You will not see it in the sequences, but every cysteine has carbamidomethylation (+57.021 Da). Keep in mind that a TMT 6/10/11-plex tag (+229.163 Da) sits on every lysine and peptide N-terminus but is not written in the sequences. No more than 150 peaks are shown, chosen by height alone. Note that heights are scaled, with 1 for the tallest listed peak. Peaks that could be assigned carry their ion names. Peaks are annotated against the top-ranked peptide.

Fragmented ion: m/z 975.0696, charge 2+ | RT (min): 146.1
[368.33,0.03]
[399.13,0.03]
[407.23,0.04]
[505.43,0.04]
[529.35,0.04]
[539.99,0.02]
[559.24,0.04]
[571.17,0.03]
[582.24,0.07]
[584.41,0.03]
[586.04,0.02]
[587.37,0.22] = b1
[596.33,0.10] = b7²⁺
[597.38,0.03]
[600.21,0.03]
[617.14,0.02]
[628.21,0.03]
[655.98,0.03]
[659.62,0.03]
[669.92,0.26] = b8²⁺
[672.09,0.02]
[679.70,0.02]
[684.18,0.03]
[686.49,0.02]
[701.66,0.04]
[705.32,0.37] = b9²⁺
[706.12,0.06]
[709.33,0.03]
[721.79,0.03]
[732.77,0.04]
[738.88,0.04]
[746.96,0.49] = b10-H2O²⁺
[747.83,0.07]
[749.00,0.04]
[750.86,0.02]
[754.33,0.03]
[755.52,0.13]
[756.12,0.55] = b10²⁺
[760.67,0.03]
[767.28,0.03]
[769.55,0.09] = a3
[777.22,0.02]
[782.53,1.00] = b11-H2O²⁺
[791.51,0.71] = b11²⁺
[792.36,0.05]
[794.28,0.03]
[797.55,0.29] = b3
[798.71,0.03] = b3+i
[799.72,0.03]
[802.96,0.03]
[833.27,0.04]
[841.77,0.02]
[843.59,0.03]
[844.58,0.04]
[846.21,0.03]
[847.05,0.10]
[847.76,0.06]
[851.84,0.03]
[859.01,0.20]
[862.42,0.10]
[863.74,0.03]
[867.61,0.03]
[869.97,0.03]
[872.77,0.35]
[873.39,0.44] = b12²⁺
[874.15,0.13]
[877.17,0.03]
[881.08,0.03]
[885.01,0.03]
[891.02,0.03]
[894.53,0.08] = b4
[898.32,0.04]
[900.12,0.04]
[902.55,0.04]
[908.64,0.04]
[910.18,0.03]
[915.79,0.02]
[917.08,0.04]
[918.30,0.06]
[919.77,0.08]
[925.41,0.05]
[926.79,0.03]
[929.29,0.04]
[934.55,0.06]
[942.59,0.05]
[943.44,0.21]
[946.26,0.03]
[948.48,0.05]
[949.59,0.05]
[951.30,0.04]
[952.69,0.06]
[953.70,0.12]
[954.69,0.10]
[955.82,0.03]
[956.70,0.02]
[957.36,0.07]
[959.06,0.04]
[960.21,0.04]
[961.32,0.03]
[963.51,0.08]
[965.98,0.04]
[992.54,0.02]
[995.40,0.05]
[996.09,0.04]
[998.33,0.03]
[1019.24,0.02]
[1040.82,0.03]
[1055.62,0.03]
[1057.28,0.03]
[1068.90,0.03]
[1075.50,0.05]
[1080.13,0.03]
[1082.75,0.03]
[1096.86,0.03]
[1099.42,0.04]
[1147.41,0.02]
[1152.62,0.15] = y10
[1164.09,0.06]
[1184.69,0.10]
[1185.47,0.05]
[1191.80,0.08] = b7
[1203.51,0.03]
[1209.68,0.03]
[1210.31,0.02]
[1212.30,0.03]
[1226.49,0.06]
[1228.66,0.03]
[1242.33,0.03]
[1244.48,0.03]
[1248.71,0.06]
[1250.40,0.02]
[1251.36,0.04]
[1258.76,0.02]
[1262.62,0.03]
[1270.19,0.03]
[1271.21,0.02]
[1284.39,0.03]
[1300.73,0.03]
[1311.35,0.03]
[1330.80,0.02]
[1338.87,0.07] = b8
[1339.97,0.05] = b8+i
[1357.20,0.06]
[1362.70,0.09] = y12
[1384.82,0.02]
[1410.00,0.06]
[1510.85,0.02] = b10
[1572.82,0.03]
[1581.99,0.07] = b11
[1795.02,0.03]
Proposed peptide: KPLPPSLFATAYW
Estimated confidence: 0.99
Mods: only the fixed ones
Mass error: +0.9 ppm
Explained intensity: 47%
Bonds covered: 9 of 12
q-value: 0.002
Source protein: E3 ubiquitin-protein ligase HERC2 (PAPYR_6903, A0ABQ8UH86)
Taxon: Paratrimastix pyriformis
Termini: one end was not made by the enzyme

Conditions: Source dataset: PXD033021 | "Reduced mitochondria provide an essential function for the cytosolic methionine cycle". Source organism: Paratrimastix pyriformis. Sample details: material: cells; tmt channels: differential centrifugation subcellular fractions (LOPIT). Digestion was done with trypsin. Fragmentation by CID; spectra measured on Orbitrap Fusion. Fragment tolerance: 0.5 m/z.